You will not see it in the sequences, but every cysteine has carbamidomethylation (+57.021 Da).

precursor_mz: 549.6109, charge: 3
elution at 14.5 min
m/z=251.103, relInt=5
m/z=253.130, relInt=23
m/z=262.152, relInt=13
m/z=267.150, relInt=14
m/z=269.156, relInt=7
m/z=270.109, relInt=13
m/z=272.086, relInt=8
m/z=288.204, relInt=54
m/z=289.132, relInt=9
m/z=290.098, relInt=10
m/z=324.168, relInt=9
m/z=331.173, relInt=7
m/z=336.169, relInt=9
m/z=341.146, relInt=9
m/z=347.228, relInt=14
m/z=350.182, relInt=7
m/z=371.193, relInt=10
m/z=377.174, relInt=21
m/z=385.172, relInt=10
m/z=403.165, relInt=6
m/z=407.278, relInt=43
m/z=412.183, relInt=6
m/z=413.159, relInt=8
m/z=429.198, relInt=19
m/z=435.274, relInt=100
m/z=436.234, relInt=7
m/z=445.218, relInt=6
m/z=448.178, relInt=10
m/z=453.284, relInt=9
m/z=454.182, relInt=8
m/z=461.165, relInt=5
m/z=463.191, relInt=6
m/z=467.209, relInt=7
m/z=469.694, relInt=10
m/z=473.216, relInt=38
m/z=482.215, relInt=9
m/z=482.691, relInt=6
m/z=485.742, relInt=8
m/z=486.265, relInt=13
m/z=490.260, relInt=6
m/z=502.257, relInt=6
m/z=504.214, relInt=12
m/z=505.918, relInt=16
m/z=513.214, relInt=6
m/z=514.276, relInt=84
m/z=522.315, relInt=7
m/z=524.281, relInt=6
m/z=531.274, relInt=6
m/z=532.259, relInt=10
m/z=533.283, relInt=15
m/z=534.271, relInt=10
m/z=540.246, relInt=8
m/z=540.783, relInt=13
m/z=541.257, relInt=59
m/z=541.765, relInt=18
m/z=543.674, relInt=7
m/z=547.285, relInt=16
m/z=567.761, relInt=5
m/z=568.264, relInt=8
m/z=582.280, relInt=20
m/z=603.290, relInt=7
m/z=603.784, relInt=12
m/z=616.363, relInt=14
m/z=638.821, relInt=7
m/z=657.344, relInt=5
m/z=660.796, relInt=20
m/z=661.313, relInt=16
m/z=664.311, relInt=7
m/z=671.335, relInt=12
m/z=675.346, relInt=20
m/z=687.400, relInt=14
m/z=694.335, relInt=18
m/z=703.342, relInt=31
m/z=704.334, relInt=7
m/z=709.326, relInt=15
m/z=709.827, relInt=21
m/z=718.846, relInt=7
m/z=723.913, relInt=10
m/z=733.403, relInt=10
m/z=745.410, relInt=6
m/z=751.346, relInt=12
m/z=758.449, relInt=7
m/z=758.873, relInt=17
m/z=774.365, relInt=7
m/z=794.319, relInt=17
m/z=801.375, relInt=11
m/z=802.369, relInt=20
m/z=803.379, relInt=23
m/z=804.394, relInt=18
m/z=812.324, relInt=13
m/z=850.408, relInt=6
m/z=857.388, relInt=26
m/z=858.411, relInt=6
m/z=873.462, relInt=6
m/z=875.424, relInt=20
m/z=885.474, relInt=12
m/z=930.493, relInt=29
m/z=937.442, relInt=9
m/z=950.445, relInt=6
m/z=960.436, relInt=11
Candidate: LQEICKAEGAGISDR 99%
Mods: only the fixed ones | Calculated mass: 1645.8094 Da | Precursor mass error: +0.9 ppm | Species: Myxococcus xanthus | Observed mass: 1645.811 Da | Stretches of unproven order: L1-Q2, G9-A10, S13-R15
Identified fragments: y13²⁺ 703.34; y3 377.17; y11²⁺ 582.28; y7 675.35; y9 875.42; b10-H2O²⁺ 541.77; y13-H2O²⁺ 694.34; y8 804.39; y5 547.29; b3 371.19; y12²⁺ 638.82; y10²⁺ 502.26; y4 490.26

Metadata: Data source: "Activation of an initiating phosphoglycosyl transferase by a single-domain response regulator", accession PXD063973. Material from Myxococcus xanthus DK 1622 was analysed. Experimental condition: strain: DK1622 background; material: cells. The protease used was trypsin. Which instrument and fragmentation? Orbitrap Exploris 480 and HCD.